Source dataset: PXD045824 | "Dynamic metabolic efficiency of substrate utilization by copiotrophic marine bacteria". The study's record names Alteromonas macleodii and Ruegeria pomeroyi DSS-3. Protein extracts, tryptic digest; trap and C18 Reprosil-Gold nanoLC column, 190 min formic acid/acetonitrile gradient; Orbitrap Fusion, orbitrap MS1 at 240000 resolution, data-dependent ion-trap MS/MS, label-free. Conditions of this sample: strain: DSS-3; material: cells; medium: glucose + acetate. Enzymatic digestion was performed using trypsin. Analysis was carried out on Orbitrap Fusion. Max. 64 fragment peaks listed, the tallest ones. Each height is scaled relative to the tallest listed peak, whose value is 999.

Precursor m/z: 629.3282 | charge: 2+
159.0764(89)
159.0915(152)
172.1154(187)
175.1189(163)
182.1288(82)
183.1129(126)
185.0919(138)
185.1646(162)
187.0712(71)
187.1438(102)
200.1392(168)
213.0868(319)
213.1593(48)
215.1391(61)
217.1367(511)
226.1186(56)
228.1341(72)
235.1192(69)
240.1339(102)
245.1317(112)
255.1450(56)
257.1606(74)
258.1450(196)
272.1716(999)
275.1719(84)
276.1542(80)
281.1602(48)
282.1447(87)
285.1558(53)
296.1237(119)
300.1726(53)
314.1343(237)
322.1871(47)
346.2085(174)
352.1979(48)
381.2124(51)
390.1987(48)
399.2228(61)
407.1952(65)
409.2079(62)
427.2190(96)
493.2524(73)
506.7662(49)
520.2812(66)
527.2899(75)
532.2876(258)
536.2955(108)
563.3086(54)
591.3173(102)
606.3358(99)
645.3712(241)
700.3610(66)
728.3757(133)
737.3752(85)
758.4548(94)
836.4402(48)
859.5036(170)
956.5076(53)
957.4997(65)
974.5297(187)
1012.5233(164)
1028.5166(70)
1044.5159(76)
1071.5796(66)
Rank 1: ADPDTIIWAQK
Match confidence: 0.99
PTMs: none | Formula: C57H88N14O18 | Error: +1.4 ppm | Share of listed intensity explained: 32% | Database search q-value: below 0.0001 | Species: Ruegeria pomeroyi | Measured neutral mass: 1256.642 Da
Explained peaks: 275.1719: y2; 346.2085: y3; 532.2876: y4; 645.3712: y5; 758.4548: y6; 859.5036: y7; 974.5297: y8; 1071.5796: y9; 536.2955: y9(2+); 187.0712: b2; 257.1606: y2-18; 258.1450: y2-17; 957.4997: y8-17; 527.2899: y9-18(2+); 159.0764: a2; 296.1237: internal PDT-18; 314.1343: internal PDT; 427.2190: internal PDTI; 159.0915: imm(W)